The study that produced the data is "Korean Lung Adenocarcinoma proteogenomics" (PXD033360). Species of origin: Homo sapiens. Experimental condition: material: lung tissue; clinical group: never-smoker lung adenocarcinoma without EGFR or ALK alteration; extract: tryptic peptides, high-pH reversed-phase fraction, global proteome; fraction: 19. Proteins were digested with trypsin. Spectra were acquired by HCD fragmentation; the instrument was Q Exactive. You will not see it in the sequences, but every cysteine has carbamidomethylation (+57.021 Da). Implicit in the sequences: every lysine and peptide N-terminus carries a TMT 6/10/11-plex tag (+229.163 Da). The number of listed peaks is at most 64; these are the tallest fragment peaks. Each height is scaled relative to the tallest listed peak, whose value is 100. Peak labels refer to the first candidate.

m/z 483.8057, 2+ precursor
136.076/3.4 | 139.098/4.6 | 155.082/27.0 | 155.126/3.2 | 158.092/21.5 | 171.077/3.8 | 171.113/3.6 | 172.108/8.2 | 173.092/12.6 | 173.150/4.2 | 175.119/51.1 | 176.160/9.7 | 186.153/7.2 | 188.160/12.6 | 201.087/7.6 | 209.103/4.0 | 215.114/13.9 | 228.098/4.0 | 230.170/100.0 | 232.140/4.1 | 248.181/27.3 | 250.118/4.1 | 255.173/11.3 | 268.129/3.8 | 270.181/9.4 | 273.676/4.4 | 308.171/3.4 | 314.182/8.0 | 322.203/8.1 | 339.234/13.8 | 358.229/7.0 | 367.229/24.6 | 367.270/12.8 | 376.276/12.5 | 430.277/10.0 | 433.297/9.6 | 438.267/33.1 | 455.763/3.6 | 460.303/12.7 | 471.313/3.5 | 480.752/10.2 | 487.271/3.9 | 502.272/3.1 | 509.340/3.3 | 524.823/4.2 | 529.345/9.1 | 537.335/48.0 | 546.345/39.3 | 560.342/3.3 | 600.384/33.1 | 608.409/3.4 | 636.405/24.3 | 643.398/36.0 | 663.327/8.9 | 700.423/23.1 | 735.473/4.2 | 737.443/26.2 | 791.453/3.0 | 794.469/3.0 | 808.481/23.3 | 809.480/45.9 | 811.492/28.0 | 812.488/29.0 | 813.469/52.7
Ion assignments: 175.12: y(1), 232.14: y(2), 430.28: y(4), 529.35: y(5), 600.38: y(6), 367.23: b(1), 438.27: b(2), 537.34: b(3), 636.41: b(4), 735.47: b(5), 158.09: y(1)-17, 215.11: y(2)-17, 314.18: y(3)-17, 339.23: a(1), 509.34: a(3), 608.41: a(4), 270.18: int. AVV, 230.17: intact tag
First choice: HAVVVGR
Match confidence: 0.99
Could also be: none close
Mods: only the fixed ones; Precursor mass error: -0.5 ppm; Bond coverage: 6 of 6; Protein's organism: Homo sapiens; Stretches of unproven order: none